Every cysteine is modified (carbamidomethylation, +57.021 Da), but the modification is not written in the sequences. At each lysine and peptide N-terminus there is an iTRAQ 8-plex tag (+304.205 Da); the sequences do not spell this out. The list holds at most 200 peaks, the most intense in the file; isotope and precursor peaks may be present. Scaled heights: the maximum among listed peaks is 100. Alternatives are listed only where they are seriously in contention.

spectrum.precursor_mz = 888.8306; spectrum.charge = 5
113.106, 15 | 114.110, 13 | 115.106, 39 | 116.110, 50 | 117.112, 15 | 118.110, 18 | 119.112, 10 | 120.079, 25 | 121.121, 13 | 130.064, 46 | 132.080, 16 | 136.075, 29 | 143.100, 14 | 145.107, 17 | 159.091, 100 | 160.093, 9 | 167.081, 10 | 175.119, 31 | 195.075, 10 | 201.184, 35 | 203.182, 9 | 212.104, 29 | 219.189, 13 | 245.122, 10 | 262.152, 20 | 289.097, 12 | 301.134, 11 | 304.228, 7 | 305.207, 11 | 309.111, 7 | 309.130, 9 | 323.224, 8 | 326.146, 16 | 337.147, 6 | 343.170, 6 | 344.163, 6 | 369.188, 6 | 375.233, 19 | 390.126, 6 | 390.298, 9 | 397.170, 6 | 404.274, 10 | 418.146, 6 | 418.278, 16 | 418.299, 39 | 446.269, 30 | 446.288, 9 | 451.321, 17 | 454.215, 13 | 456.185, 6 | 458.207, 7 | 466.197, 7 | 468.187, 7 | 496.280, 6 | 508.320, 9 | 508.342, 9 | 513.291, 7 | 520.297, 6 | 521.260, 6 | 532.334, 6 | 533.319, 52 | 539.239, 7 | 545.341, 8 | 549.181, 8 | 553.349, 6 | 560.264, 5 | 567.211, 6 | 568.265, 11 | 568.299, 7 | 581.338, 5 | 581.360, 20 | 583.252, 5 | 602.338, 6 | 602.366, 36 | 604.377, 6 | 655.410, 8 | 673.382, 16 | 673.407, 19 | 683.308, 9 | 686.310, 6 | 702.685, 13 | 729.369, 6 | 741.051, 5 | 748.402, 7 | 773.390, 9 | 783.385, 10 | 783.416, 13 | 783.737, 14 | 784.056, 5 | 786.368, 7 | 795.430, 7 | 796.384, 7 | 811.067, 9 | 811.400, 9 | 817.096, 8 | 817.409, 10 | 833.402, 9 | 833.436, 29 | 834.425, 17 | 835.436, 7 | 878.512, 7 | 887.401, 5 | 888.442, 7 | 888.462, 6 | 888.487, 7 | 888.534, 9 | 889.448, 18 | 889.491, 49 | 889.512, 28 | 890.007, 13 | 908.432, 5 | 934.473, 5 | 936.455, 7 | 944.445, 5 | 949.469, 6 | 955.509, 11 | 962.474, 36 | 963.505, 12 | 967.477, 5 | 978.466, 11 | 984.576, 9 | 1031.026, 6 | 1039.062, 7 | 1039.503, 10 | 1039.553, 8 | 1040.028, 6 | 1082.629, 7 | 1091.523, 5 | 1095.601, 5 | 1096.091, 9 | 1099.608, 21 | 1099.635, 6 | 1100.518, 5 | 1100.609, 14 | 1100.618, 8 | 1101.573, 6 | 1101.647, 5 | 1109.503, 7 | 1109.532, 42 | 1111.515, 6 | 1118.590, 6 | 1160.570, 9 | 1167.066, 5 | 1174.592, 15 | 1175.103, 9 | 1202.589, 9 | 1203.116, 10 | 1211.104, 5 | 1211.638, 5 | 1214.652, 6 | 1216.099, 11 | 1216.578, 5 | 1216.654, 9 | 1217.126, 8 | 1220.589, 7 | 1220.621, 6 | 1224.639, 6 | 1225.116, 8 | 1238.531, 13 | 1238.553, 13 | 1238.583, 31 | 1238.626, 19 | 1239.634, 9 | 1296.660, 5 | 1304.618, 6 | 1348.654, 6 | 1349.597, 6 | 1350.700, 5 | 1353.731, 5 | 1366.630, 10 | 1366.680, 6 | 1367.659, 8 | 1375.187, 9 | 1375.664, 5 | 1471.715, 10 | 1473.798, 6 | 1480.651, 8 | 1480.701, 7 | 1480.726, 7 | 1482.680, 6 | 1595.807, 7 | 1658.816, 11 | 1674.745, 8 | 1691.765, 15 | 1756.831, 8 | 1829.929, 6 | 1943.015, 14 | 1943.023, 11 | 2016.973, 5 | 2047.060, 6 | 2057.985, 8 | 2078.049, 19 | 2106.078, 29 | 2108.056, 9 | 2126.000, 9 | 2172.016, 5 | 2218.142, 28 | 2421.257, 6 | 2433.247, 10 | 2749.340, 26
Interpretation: LN(+0.98)AQRPDNRIESEGGYIETWNPNNQEFQ(+0.98)CAGVALSR [70%]; alternatively LNAQRPDN(+0.98)RIESEGGYIETWNPNNQEFQ(+0.98)CAGVALSR [15%]; alternatively LNAQRPDNR(+0.98)IESEGGYIETWNPNNQEFQ(+0.98)CAGVALSR [5%]
Measured neutral mass: 4439.117 Da
Fragment annotation, assuming the first: 175.12 [y1]; 262.15 [y2]; 375.23 [y3]; 446.27 [y4]; 545.34 [y5]; 602.37 [y6]; 673.41 [y7]; 833.44 [y8]; 962.47 [y9]; 1109.53 [y10]; 1238.58 [y11]; 1366.63 [y12]; 1480.70 [y13]; 1691.77 [y15]; 1111.52 [y19++]; 418.30 [b1]; 533.32 [b2]; 1214.65 [b8]; 1943.02 [b15]; 2106.08 [b16]; 702.69 [b16+++]; 1174.59 [b18++]; 783.39 [b18+++]; 1225.12 [b19++]; 817.10 [b19+++]; 2749.34 [b21]; 1375.19 [b21++]; 949.47 [b22+++]; 1480.73 [b23++]; 245.12 [y2-NH3]; 944.45 [y9-H2O]; 1091.52 [y10-H2O]; 1220.59 [y11-H2O]; 1348.65 [y12-H2O]; 1349.60 [y12-NH3]; 1674.75 [y15-NH3]; 1353.73 [b9-NH3]; 934.47 [b14-H2O++]; 1101.57 [b17-NH3++]; 1216.10 [b19-H2O++]; 1366.68 [b21-NH3++]; 1471.72 [b23-H2O++]; 390.30 [a1]; 2078.05 [a16]; 212.10 [int. NP]; 289.10 [int. CAG]; 326.15 [int. NPN]; 369.19 [int. RPD]; 136.08 [imm Y]; 159.09 [imm W]; 113.11 [tag reporter]; 114.11 [tag reporter]; 115.11 [tag reporter]; 116.11 [tag reporter]; 117.11 [tag reporter]; 118.11 [tag reporter]; 119.11 [tag reporter]; 121.12 [tag reporter]; 160.09 [imm W iso1]; 1175.10 [b18++ iso1]

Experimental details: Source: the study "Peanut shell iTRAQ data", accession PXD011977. The sample under study is from Arachis hypogaea. Experimental condition: run type: fraction series; material: shell; extract: high-pH reversed-phase peptide fraction; itraq channels: mixed treatment conditions. Protein digestion was performed with trypsin. Spectra from TripleTOF 5600.